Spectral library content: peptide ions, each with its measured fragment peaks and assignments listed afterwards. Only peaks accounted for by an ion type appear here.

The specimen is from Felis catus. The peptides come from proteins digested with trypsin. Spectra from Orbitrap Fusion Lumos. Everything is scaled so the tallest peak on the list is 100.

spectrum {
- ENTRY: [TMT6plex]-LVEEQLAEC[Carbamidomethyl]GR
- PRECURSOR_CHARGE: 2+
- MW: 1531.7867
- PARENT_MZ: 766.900
[1190.542,44](y(10))  [962.435,19](y(8))
[941.557,30](b(6))  [828.462,20](b(5))
[700.402,18](b(4))  [571.365,28](b(3))
[442.320,25](b(2))  [392.171,19](y(3))
[343.254,25](b(1))  [315.259,18](a(1))
[230.170,100](cleaved tag)  [175.118,11](y(1))
[133.042,12](immonium C(cam))
}
P(correct): 0.99

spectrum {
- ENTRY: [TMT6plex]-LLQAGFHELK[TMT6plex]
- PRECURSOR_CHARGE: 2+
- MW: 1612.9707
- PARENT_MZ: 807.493
[1271.728,13](y(9))  [1125.615,12](b(8))
[996.586,13](b(7))  [959.545,17](y(6))
[859.523,13](b(6))  [584.394,18](b(3))
[456.337,14](b(2))  [376.275,40](y(1))
[343.253,36](b(1))  [315.259,15](a(1))
[230.170,100](cleaved tag)  [110.071,20](immonium H)
}
P(correct): 0.99

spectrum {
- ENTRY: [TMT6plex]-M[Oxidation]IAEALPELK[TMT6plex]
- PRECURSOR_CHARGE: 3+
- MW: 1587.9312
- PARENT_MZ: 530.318
[874.488,14](b(6))  [810.491,13](b(6)-CH4SO)
[761.404,54](b(5))  [715.453,65](y(4))
[697.407,27](b(5)-CH4SO)  [690.368,36](b(4))
[626.369,17](b(4)-CH4SO)  [618.401,27](y(3))
[561.327,7](b(3))  [490.288,10](b(2))
[489.359,48](y(2))  [376.275,100](y(1))
[358.230,41](y(4)(2+))  [230.170,60](cleaved tag)
[104.052,12](immonium M)  [102.055,19](immonium E)
}
P(correct): 0.99

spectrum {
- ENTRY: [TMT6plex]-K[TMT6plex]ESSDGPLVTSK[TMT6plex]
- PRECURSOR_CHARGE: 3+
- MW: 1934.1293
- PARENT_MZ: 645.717
[1132.633,6](y(9))  [1062.577,10](b(6))
[1005.560,13](b(5))  [930.579,37](y(7))
[873.559,7](y(6))  [776.506,10](y(5))
[727.914,6](b(10)-H2O(2+))  [686.396,16](b(9)(2+))
[663.421,33](y(4))  [639.711,11](parent-H2O(3+))
[636.862,62](b(8)(2+))  [580.320,40](b(7)(2+))
[564.354,51](y(3))  [531.794,31](b(6)(2+))
[503.283,100](b(5)(2+))  [463.306,20](y(2))
[445.770,5](b(4)(2+))  [376.275,22](y(1))
[358.738,7](b(2)(2+))  [230.169,41](cleaved tag)
}
P(correct): 0.99